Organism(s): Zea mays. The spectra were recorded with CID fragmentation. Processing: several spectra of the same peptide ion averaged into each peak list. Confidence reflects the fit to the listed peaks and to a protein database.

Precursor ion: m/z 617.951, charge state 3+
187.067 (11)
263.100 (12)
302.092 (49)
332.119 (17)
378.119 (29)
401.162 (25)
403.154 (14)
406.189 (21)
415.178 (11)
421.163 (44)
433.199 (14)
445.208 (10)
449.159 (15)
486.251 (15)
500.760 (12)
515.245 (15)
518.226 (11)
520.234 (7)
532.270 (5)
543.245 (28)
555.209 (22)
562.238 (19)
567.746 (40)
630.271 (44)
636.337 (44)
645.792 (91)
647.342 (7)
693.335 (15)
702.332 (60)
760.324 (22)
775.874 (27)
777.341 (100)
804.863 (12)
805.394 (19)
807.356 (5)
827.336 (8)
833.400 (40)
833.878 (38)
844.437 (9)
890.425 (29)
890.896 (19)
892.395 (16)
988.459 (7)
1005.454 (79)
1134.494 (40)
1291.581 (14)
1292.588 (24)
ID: ADDFLGVEDIFSHSGDK (confidence 0.99)
Chemical formula: C81H118N20O30 | Calculated mass: 1850.8323 Da | Explained intensity: 73% | Order taken from the database: G6-V7, S14-K17
Matched peaks:
187.067	b2
263.100	internal DF
302.092	b3
378.119	internal DDF
401.162	internal GVED
406.189	y4
421.163	a4
433.199	internal DFLG
449.159	b4
543.245	y5
562.238	b5
567.746	y10(2+)
630.271	y6
645.792	y12(2+)
693.335	y13-18(2+)
702.332	y13(2+)
760.324	y7-17
775.874	y14(2+)
777.341	y7
833.400	y15(2+)
890.425	y8
890.896	y16(2+)
1005.454	y9
1134.494	y10
1291.581	b12-18